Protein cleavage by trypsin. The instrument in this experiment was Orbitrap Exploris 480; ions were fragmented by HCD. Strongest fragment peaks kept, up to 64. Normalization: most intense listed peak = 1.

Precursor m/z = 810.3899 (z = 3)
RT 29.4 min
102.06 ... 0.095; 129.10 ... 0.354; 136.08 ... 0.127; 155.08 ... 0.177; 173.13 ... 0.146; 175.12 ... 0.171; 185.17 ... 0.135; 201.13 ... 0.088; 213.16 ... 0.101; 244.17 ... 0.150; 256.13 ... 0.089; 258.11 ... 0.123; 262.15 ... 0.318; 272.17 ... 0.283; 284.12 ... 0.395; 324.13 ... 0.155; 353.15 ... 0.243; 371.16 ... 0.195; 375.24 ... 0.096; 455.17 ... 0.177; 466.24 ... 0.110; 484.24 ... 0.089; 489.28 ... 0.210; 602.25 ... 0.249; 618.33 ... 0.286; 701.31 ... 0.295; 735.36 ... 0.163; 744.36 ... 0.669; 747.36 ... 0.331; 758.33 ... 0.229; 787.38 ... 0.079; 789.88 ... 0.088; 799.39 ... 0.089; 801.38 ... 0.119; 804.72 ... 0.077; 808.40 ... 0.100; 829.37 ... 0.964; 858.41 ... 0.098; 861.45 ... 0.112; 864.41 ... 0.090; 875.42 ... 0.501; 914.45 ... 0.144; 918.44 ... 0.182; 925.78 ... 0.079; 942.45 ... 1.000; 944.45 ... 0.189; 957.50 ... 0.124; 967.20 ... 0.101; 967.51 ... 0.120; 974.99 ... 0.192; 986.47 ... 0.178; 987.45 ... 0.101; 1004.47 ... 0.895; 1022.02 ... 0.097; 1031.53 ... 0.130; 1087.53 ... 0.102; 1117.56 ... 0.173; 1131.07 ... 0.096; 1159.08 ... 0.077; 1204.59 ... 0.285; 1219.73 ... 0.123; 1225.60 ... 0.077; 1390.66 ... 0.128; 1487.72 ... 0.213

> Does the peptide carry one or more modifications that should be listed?
No modification to report.

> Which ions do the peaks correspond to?
175.12 → y1
262.15 → y2
375.24 → y3
489.28 → y4
618.33 → y5
747.36 → y6
875.42 → y7
1004.47 → y8
1117.56 → y9
1204.59 → y10
1390.66 → y12
1487.72 → y13
744.36 → y13++
324.13 → b3
455.17 → b4
602.25 → b5
701.31 → b6
758.33 → b7
829.37 → b8
942.45 → b9
858.41 → y7-NH3
986.47 → y8-H2O
987.45 → y8-NH3
735.36 → y13-H2O++
801.38 → a8
804.72 → p-NH3+++
155.08 → internal-PG
173.13 → internal-SI-CO
201.13 → internal-SI
258.11 → internal-EQ
284.12 → internal-PGE
371.16 → internal-PGES
484.24 → internal-PGESI
102.06 → imm E

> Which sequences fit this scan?
DAHMFVGALPGESIEQEENISR, confident

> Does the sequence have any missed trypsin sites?
Missed cleavages: none.

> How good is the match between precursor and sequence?
Calc. m/z 810.3849, error +6.2 ppm.

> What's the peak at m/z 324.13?
Ion: b3. m/z: 324.13. Corresponds to the first 3 residues (DAH), charge 1+.

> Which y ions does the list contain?
y1, y2, y3, y4, y5, y6, y7, y8, y9, y10, y12 and y13.